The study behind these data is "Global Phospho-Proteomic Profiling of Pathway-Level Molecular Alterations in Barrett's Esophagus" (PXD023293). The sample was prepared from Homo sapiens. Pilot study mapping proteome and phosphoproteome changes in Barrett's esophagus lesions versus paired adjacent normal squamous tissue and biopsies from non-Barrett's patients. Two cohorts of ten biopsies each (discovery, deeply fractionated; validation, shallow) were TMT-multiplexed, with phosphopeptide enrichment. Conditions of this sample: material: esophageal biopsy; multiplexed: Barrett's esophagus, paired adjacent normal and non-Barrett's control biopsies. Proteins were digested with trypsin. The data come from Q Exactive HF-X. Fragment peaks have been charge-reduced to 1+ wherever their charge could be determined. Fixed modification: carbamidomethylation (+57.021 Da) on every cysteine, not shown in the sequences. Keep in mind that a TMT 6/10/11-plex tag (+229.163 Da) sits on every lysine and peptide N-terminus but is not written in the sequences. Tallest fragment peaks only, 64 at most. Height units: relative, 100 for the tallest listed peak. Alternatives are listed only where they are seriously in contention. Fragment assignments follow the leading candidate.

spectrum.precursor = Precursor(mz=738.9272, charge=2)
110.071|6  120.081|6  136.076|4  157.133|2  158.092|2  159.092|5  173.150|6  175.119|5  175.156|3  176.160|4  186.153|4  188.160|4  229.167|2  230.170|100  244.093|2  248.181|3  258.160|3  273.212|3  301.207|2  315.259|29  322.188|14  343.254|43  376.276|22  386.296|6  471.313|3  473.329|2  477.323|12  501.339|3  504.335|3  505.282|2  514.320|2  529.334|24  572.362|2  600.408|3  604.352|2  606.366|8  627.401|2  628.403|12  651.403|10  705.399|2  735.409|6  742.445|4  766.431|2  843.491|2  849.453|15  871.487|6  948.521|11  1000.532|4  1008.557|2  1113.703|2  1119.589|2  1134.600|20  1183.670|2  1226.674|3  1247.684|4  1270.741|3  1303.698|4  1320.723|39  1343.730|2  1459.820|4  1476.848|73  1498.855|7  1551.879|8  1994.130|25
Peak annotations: 376.276 y1+ +K, 477.323 y2+ +T, 606.366 y3+ +E, 735.409 y4+ +E, 849.453 y5+ +N, 948.521 y6+ +V, 1134.600 y7+ +W, 343.254 b1+ +I, 529.334 b2+ +W, 628.403 b3+ +V, 742.445 b4+ +N, 871.487 b5+ +E, 1000.532 b6+ +E, 315.259 a1+, 501.339 a2+, 600.408 a3+, 843.491 a5+, 1476.848 prec+, 159.092 immonium W, 230.170 whole tag
ID: IWVNEETK
How sure: confident, 99%
Also possible: n/a
Modified residues: only the fixed ones | Chemical formula: C62[13C]8H111N13[15N]2O19 | Monoisotopic mass: 1475.8390 Da | Cleavages seen: 7 of 7 | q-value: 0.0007 | Neutral mass: 1475.840 Da | Residues whose order the peaks leave open: none